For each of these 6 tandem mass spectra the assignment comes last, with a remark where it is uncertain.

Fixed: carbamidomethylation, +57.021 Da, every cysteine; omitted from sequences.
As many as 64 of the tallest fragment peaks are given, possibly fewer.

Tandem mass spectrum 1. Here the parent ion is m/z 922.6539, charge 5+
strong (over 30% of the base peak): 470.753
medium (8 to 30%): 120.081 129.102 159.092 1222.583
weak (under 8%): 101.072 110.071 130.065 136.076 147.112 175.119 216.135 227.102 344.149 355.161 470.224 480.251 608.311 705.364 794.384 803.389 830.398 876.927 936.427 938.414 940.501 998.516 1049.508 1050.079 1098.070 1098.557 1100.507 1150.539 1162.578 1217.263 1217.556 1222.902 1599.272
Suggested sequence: REVLVEDMVSQEEAQGLPSSELDAVEN(deam)QLKWASWELHSLR (0.20); or REVLVEDMVSQEEAQGLPSSELDAVENQLKWASWELHSLR picked at isotope +1 (0.20); or EAREPGRPTPTYHLVPNTSQSQVEEDVSSPPQRSSETM(ox)QLK (0.10); or REVLVEDMVSQ(deam)EEAQGLPSSELDAVENQLKWASWELHSLR (0.05); or anything else (0.45)
Matched peaks under the best match: 101.072 Imm-Q, 110.071 Imm-H, 159.092 Imm-W, 175.119 y1, 470.753 y7 2+, 940.501 y7, 1049.508 b19 2+, 1599.272 b29 2+

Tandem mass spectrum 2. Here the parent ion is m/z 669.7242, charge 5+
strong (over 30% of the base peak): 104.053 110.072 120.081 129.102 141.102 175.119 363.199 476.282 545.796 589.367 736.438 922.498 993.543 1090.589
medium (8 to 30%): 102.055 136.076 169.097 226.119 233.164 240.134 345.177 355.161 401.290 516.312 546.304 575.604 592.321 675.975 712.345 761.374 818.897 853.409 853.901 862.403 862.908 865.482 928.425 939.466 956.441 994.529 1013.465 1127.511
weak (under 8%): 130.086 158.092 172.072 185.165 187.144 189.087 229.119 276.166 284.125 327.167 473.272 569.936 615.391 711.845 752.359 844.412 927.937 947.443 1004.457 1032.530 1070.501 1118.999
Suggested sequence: TGFSTSPESPYTHWKQTVFYMEDYLTVK picked at isotope +2 (0.40); or anything else (0.60)
Matched peaks: 102.055 Imm-E, 104.053 Imm-M, 110.072 Imm-H, 120.081 Imm-F, 129.102 y1-H2O, 130.086 y1-NH3, 136.076 Imm-Y, 818.897 y13 2+, 853.901 b15 2+

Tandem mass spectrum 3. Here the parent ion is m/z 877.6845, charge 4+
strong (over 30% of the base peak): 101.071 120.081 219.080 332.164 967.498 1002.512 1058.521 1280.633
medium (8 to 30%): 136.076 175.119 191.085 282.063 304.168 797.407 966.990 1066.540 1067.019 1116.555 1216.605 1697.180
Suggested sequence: M(ox)ALIQMGSVEEAVQALIDLHNHDLGENHHLR picked at isotope +1 (0.30); or M(ox)ALIQ(deam)MGSVEEAVQALIDLHNHDLGENHHLR (0.10); or M(ox)ALIQMGSVEEAVQ(deam)ALIDLHNHDLGENHHLR (0.10); or anything else (0.50)
Matched peaks under the best match: 101.071 Imm-Q, 175.119 y1, 191.085 a2, 219.080 b2, 304.168 a3, 332.164 b3, 966.990 y16 2+, 967.498 y16 2+ isotope, 1002.512 y17 2+, 1066.540 y18 2+, 1280.633 y22 2+

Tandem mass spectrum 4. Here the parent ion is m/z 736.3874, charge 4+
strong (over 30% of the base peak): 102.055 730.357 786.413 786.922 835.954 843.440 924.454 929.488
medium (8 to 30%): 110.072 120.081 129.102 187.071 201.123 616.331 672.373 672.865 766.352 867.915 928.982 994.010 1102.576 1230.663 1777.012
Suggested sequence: IKEETEIIEGEVVEIQ(deam)IDRPATGTGSK (0.80); or anything else (0.20)
Matched peaks: 102.055 Imm-E, 129.102 y1-H2O, 187.071 internal EG, 672.865 y13 2+, 786.922 y15 2+, 929.488 y18 2+, 994.010 y19 2+

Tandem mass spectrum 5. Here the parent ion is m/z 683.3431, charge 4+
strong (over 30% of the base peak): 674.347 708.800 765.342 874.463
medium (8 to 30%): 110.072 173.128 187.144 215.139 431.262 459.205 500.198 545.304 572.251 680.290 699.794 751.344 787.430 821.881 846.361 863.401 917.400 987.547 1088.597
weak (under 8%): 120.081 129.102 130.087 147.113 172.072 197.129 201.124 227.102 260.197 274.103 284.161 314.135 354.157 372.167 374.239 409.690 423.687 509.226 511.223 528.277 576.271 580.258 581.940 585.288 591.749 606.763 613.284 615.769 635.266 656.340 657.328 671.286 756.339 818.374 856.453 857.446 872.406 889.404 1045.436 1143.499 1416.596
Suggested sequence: no peptide assigned

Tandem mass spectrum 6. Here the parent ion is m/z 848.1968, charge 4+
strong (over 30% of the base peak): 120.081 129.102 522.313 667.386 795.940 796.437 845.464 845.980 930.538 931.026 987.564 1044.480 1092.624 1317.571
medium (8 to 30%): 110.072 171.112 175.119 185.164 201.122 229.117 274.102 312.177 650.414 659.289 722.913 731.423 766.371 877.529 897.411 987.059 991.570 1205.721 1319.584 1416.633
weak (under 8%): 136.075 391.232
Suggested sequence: QGPGPGGPKGGKMPGGPKPGGGPGLSTPGGHPKPPHR picked at isotope +2 (0.60); or anything else (0.40)
Matched peaks: 110.072 Imm-H, 175.119 y1, 312.177 y2, 731.423 y6, 796.437 y16 2+

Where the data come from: Sample source (organism): Homo sapiens. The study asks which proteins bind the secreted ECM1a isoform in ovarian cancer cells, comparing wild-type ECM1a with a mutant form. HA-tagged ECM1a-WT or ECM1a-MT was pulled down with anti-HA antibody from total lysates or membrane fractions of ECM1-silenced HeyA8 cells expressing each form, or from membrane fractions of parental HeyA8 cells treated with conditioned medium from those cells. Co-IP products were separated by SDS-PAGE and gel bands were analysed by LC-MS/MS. Anti-HA co-immunoprecipitation with protein G agarose from RIPA lysates or membrane fractions, SDS-PAGE with Coomassie staining, band excision, in-gel trypsin digestion, nanoLC-MS/MS on Q Exactive with HCD; Mascot identification. Proteins were digested with trypsin. Instrument and fragmentation method: Q Exactive, HCD.